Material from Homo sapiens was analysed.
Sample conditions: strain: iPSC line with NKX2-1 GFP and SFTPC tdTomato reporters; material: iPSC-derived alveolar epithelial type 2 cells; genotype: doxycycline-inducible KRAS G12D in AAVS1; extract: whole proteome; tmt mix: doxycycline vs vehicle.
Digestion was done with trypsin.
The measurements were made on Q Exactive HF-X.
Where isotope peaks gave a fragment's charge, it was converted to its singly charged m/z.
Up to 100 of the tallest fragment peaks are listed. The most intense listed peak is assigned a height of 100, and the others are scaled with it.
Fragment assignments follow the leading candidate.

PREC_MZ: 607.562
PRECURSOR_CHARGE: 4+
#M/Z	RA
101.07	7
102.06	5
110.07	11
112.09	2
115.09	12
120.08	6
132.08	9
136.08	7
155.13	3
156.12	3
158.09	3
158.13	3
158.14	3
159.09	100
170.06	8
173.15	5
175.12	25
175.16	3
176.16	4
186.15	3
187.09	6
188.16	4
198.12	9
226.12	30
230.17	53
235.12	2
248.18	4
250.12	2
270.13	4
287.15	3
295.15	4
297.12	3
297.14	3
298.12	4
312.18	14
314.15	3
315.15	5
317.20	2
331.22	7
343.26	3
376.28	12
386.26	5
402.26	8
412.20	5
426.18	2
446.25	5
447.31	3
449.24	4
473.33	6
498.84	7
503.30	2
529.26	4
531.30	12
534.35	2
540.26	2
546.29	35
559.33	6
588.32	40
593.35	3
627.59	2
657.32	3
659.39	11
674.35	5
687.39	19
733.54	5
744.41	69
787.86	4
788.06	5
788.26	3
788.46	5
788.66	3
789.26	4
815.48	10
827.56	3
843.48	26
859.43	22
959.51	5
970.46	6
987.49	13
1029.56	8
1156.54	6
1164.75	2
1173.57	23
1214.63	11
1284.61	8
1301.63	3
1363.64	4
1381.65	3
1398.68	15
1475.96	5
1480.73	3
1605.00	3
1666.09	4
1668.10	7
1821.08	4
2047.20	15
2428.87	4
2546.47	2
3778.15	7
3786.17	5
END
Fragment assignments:
* 101.07 = Imm-Q
* 102.06 = Imm-E
* 110.07 = Imm-H
* 112.09 = Imm-R-NH3
* 158.09 = y1-NH3+
* 159.09 = Imm-W
* 175.12 = y1+
* 198.12 = int(PQ-CO)
* 226.12 = int(PQ)
* 230.17 = whole tag
* 235.12 = int(PH)
* 287.15 = y7+++
* 295.15 = y2-NH3+
* 312.18 = y2+
* 314.15 = int(QGQ)
* 315.15 = int(QW)
* 331.22 = b1+
* 402.26 = b2+
* 412.20 = int(WPQ)
* 449.24 = y3+
* 503.30 = a3+
* 529.26 = y4-NH3+
* 531.30 = b3+
* 540.26 = int(PQWQ)
* 546.29 = y4+
* 588.32 = b4+
* 657.32 = y5-NH3+
* 659.39 = a5+
* 674.35 = y5+
* 687.39 = b5+
* 744.41 = b6+
* 815.48 = a7+
* 843.48 = b7+
* 859.43 = y7+
* 970.46 = y8-NH3+
* 987.49 = y8+
* 1029.56 = b8+
* 1156.54 = y9-NH3+
* 1173.57 = y9+
* 1284.61 = y10-NH3+
* 1301.63 = y10+
* 1381.65 = y11-NH3+
* 1398.68 = y11+
Possible peptides:
- [TMT6plex]-TAEGVGVWPQWQGQQPHHR, 0.99
Modifications: a TMT 6/10/11-plex tag on the N-terminus
Elemental formula: C106[13C]4H160N33[15N]O29
Calculated monoisotopic mass: 2426.2195 Da
Share of listed intensity explained: 70%
Bond coverage: 17 of 18
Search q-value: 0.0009
Protein: Aryl hydrocarbon receptor nuclear translocator (ARNT, P27540)
Position in protein: 719-737
Order taken from the database: G13-Q14